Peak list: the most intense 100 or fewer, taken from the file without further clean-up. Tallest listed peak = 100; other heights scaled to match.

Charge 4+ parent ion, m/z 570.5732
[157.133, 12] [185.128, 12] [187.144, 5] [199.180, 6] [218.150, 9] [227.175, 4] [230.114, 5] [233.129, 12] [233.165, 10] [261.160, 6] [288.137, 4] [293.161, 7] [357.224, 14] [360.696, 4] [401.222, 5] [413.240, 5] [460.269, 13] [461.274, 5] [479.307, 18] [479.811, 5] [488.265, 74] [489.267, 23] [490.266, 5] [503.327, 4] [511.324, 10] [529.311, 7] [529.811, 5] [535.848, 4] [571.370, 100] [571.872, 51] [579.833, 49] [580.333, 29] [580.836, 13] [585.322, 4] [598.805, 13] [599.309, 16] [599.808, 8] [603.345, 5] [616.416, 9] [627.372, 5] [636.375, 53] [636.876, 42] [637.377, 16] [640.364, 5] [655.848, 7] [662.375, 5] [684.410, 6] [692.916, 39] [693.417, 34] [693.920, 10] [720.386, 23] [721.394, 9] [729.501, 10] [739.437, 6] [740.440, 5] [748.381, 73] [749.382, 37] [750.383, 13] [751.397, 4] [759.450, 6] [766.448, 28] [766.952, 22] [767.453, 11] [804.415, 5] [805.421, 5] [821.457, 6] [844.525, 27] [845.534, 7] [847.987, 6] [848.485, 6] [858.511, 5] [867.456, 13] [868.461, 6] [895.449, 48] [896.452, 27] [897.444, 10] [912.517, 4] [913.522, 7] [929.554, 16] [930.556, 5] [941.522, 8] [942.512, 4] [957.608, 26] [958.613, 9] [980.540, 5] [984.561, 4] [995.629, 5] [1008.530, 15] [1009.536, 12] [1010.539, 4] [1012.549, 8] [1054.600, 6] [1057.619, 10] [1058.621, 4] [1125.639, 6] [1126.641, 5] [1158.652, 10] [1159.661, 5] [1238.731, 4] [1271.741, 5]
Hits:
1) RSLMPYFLLTQAVRTGNLAK 0.99
Elemental formula: C103H171N29O27S; Monoisotopic mass: 2278.2620 Da; Precursor error: +0.7 ppm; Matched intensity: 67%; Backbone bonds with an ion: 13 of 19; Source protein: 26S proteasome non-ATPase regulatory subunit 3 (PSMD3, O43242); Protein's organism: Homo sapiens; Stretches of unproven order: R1-L3, T15-L18, A19-K20
Explained peaks:
m/z 218.150: y2
m/z 603.345: y6
m/z 759.450: y7
m/z 858.511: y8
m/z 929.554: y9
m/z 1057.619: y10
m/z 529.311: y10++
m/z 1158.652: y11
m/z 579.833: y11++
m/z 1271.741: y12
m/z 636.375: y12++
m/z 692.916: y13++
m/z 766.448: y14++
m/z 847.987: y15++
m/z 357.224: b3
m/z 488.265: b4
m/z 585.322: b5
m/z 293.161: b5++
m/z 748.381: b6
m/z 895.449: b7
m/z 1008.530: b8
m/z 912.517: y9-NH3
m/z 627.372: y12-H2O++
m/z 684.410: y13-NH3++
m/z 460.269: a4
m/z 720.386: a6
m/z 867.456: a7
m/z 980.540: a8
m/z 157.133: internal LA-CO
m/z 185.128: internal LA
m/z 199.180: internal LL-CO
m/z 227.175: internal LL
m/z 230.114: internal TQ
m/z 233.165: internal FL-CO
m/z 261.160: internal FL
m/z 461.274: a4 isotope
m/z 489.267: b4 isotope
m/z 490.266: b4 2nd isotope
m/z 529.811: y10++ isotope
m/z 580.333: y11++ isotope
m/z 580.836: y11++ 2nd isotope
m/z 636.876: y12++ isotope
m/z 637.377: y12++ 2nd isotope
m/z 693.417: y13++ isotope
m/z 693.920: y13++ 2nd isotope
m/z 721.394: a6 isotope
m/z 749.382: b6 isotope
m/z 750.383: b6 2nd isotope
m/z 766.952: y14++ isotope
m/z 767.453: y14++ 2nd isotope
m/z 848.485: y15++ isotope
m/z 868.461: a7 isotope
m/z 896.452: b7 isotope
m/z 930.556: y9 isotope
m/z 1009.536: b8 isotope
m/z 1010.539: b8 2nd isotope
m/z 1058.621: y10 isotope
m/z 1159.661: y11 isotope

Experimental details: Organism: Homo sapiens. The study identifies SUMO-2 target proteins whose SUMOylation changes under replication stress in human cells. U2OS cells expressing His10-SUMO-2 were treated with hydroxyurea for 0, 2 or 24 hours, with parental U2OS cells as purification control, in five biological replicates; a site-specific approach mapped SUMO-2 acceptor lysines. Recorded for this sample: strain: U2OS; treatment: hydroxyurea; time: 24 h; extract: His10-SUMO-2 conjugate purification (denaturing). The digestion used trypsin. Fragmentation mode: HCD.